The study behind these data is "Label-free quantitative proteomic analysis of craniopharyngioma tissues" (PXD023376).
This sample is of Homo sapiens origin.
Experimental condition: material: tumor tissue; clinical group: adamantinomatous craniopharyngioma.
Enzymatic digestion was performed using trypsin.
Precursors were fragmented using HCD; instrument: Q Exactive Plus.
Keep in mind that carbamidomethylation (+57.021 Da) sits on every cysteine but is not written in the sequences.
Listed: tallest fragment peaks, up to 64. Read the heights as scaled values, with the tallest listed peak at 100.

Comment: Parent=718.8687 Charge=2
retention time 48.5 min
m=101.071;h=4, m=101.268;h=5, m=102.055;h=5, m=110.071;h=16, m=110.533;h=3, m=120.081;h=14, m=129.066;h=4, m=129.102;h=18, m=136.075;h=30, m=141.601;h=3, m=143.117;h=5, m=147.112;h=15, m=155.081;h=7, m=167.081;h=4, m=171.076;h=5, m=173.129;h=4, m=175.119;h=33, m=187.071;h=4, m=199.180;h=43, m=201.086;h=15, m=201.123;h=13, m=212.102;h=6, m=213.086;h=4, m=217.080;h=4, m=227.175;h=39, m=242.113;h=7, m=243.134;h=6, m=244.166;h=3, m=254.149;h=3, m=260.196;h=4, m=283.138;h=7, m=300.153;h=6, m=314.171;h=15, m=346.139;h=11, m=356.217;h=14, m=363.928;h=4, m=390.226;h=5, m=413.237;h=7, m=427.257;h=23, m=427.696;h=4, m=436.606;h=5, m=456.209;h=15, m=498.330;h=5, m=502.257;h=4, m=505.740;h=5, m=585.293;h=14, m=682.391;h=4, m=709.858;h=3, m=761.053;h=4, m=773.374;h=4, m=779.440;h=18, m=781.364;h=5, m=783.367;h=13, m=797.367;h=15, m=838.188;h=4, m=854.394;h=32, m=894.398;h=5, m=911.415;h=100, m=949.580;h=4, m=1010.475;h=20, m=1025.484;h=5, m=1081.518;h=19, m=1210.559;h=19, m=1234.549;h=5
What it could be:
#1 LLEAVGGPDCHLR - secure
Molecular formula: C61H101N19O19S
Calculated mass: 1435.7242 Da
Matched intensity: 65%
Cleavages seen: 8 of 12
Organism: Homo sapiens
Fragment annotation:
911.415,y(8)
199.180,a(2)
227.175,b(2)
175.119,y(1)
854.394,y(7)
427.257,b(4)
1010.475,y(9)
1081.518,y(10)
1210.559,y(11)
110.071,imm(H)
797.367,y(6)
201.086,int(EA)
314.171,int(LEA)
456.209,y(8)^2
356.217,b(3)
585.293,y(4)
413.237,int(LEAV)
155.081,int(GP)
212.102,int(GGP)
243.134,int(LE)
300.153,int(EAV)
505.740,y(9)^2
102.055,imm(E)
894.398,y(8)-NH3
427.696,y(7)^2
213.086,int(PD)
709.858,prec-H2O^2